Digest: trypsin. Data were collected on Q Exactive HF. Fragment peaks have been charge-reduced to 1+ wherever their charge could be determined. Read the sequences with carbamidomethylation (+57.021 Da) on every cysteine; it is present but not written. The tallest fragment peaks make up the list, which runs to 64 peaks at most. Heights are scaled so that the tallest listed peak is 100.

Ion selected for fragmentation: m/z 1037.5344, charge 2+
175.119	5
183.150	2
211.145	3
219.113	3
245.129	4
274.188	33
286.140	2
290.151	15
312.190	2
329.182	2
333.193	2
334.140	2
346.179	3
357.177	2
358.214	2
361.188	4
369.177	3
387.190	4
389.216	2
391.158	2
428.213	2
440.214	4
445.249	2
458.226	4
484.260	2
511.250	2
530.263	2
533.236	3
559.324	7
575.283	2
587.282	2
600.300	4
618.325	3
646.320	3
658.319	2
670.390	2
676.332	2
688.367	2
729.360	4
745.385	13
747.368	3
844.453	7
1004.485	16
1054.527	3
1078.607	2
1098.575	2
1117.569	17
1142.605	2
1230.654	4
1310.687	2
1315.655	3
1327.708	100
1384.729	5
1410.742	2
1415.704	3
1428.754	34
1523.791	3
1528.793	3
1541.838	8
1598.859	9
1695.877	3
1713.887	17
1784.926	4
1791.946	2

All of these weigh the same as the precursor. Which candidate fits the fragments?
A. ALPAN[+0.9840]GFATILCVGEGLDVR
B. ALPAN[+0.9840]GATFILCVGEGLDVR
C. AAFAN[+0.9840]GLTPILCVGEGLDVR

C, which is AAFAN[+0.9840]GLTPILCVGEGLDVR. Number of matched b and y ions: 10 for A, 10 for B and 21 for C.

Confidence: 0.99
Annotated peaks:
1327.708,y12
1428.754,y13
274.188,y2
1713.887,y16
1117.569,y10
1004.485,y9
290.151,b3
745.385,y7
1598.859,y15
1541.838,y14
559.324,y5
844.453,y8
175.119,y1
1784.926,y17
387.190,int. N[+0.9840]GLT
729.360,b8-H2O
361.188,b4
1230.654,y11
1695.877,y16-H2O
747.368,b8
646.320,b7
219.113,int. AF
618.325,a7
533.236,b6
211.145,int. PI
286.140,int. N[+0.9840]GL
334.140,int. FAN[+0.9840]
389.216,y3
183.150,int. PI-CO
357.177,int. AN[+0.9840]GL
1410.742,y13-H2O
1310.687,y12-NH3
688.367,y6
484.260,int. PILC
333.193,a4
312.190,int. LTP